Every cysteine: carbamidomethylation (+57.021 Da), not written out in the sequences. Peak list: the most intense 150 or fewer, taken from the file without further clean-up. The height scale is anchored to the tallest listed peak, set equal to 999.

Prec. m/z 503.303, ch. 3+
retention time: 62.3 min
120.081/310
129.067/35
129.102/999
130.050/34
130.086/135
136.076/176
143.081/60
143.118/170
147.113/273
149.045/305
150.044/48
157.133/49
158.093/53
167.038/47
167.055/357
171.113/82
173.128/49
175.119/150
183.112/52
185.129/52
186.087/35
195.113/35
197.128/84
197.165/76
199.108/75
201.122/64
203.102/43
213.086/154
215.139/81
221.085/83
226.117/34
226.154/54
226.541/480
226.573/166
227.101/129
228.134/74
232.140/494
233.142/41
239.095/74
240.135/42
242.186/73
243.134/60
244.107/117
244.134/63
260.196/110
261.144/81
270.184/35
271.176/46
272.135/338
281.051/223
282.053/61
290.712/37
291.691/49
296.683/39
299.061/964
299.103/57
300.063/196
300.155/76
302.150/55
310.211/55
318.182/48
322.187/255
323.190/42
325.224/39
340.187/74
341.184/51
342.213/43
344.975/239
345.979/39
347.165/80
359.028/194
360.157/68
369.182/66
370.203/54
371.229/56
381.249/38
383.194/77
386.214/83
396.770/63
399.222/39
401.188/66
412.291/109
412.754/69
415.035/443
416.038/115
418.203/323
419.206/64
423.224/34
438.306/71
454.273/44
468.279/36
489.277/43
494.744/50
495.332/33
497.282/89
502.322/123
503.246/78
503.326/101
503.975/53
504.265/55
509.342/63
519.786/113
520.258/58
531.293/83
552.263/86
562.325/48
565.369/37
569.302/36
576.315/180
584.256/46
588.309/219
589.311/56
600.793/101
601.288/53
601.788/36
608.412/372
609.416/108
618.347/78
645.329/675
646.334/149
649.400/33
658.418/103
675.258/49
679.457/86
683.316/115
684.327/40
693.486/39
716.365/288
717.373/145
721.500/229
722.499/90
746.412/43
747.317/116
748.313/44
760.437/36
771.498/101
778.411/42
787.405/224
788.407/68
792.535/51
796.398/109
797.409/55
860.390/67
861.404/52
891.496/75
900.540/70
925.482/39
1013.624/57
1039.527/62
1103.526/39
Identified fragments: y1+ +R = 175.119; y2+ +G = 232.140; y3+ +D = 347.165; y4+ +A = 418.203; y5+ +I = 531.293; y6+ +G = 588.309; y7+ +G = 645.329; y8+ +A = 716.365; y9+ +A = 787.405; b2+ +AV = 171.113; b4+ +KI = 412.291; b5+ +P = 509.342; b6+ +V = 608.412; b7+ +I = 721.500; b8+ +A = 792.535; b8++ = 396.770; y1-NH3+ = 158.093; a2+ = 143.118; internal AGG = 186.087; internal GGI = 228.134; internal IAD = 300.155; internal IPV = 310.211; internal PVIA = 381.249; internal VKIP = 438.306; y2+ 13C = 233.142; y4+ 13C = 419.206; y6+ 13C = 589.311; b6+ 13C = 609.416; y7+ 13C = 646.334; y8+ 13C = 717.373; b7+ 13C = 722.499; y9+ 13C = 788.407
Putative peptide: AVKIPVIAAGGIADGR
Chance of being right: 0.99
Modifications: none | Formula: C67H118N20O19 | Calculated monoisotopic mass: 1506.8882 Da | Explained intensity: 28% | Bonds covered: 13 of 15 | Protein: Enoyl-[acyl-carrier-protein] reductase FabK (fabK, A0ABX5QUX9) | Position in protein: 164-179 | Species: Fervidobacterium changbaicum | Residues whose order the peaks leave open: A1-V2, K3-I4

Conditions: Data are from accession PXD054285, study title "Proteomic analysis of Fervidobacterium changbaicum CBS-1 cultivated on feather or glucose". Sample from Fervidobacterium changbaicum. Experimental condition: strain: CBS-1; genome: CP026721. Proteolytic enzyme: trypsin. What were the spectra measured on? Orbitrap Exploris 480.